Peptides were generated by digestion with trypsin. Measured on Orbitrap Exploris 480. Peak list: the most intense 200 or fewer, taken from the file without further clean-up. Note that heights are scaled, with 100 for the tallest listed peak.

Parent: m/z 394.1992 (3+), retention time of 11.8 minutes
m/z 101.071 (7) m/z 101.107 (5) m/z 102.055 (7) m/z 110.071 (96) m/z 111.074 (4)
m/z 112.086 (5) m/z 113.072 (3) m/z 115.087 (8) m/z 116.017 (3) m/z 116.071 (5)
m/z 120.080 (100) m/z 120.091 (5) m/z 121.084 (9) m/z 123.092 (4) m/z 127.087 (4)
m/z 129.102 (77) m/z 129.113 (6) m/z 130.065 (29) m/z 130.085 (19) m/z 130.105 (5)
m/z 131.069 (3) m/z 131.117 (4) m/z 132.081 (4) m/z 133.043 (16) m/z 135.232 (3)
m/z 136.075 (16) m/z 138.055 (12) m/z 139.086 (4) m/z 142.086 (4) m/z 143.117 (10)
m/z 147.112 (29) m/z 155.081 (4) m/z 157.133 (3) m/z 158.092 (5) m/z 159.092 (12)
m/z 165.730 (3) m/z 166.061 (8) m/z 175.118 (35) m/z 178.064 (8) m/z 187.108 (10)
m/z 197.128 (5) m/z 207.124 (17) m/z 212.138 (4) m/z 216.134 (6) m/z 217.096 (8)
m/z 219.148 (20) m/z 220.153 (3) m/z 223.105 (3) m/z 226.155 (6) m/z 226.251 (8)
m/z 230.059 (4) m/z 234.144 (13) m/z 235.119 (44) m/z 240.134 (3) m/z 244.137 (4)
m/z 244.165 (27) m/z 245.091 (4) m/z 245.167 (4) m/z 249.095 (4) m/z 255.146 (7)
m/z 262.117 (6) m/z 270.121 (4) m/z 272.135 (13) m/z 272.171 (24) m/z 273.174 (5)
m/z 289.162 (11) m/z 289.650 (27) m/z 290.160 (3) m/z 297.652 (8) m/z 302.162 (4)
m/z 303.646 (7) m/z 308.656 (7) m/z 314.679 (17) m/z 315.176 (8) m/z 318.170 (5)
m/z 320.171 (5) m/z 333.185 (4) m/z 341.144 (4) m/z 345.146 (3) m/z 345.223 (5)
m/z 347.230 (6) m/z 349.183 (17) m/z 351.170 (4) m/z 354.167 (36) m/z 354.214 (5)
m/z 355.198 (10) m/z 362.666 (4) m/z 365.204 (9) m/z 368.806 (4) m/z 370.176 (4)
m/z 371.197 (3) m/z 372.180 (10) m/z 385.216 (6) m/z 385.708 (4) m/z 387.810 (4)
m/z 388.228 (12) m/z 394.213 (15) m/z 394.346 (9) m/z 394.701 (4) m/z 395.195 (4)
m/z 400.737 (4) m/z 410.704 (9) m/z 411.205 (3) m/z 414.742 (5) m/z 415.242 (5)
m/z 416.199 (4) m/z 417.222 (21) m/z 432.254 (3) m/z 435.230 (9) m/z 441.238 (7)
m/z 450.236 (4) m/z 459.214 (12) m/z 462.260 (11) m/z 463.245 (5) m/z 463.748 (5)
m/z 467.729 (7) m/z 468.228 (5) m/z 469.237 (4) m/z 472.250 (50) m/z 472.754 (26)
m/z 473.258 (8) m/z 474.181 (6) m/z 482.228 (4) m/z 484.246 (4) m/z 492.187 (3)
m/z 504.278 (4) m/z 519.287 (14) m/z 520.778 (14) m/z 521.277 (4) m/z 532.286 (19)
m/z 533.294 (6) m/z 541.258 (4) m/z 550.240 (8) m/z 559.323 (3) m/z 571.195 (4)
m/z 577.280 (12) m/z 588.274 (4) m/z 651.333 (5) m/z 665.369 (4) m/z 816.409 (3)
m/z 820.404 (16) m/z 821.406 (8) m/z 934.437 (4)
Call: VFNGK(+58.01)DDISK - 75%
Peak annotations:
147.112	y1
234.144	y2
347.230	y3
462.260	y4
577.280	y5
820.404	y7
410.704	y7++
934.437	y8
467.729	y8++
541.258	y9++
129.102	y1-H2O
130.085	y1-NH3
216.134	y2-H2O
459.214	y8-NH3++
351.170	b6-H2O++
219.148	a2
333.185	a3
474.181	GK(+58.01)DD internal
101.107	imm. K
120.080	imm. F
121.084	imm. F M+1
220.153	a2 M+1
411.205	y7++ M+1
468.228	y8++ M+1
821.406	y7 M+1